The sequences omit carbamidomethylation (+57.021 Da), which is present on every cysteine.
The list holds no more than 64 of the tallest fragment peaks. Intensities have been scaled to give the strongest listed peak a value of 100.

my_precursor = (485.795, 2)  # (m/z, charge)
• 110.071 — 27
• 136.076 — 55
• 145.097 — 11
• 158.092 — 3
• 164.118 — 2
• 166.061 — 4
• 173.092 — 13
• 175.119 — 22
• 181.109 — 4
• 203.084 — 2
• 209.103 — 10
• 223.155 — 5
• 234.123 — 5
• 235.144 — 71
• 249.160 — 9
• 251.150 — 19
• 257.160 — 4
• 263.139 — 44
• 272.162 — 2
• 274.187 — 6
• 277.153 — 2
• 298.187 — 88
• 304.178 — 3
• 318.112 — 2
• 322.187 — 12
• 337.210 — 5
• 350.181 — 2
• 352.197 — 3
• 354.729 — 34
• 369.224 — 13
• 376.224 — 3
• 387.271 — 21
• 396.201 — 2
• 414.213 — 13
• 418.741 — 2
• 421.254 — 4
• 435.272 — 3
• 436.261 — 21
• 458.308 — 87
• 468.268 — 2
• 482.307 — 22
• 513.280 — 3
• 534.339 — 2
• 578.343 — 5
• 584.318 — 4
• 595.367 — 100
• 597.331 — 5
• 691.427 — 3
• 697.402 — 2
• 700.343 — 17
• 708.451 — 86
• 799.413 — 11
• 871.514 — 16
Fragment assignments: imm H (110.071), imm Y (136.076), y1-NH3 (158.092), y1 (175.119), internal-HA-CO (181.109), internal-HA (209.103), internal-LH-CO (223.155), a2 (235.144), internal-YL-CO (249.160), internal-LH (251.150), y2-NH3 (257.160), b2 (263.139), y2 (274.187), internal-YL (277.153), y5++ (298.187), internal-LHA (322.187), y6++ (354.729), b3 (376.224), y3 (387.271), internal-YLH (414.213), internal-HAIV (421.254), internal-LHAI (435.272), y7++ (436.261), y4 (458.308), b4 (513.280), y5-NH3 (578.343), b5 (584.318), y5 (595.367), y6-NH3 (691.427), b6 (697.402), y6 (708.451), y7 (871.514)
Interpretation: VYLHAIVR [secure, 99%]
Chemical formula: C46H75N13O10
Share of listed intensity explained: 85%
Species: Homo sapiens
Precursor neutral mass: 969.575 Da

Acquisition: In terms of species, the sample is from Homo sapiens. Ion dissociation was performed by HCD.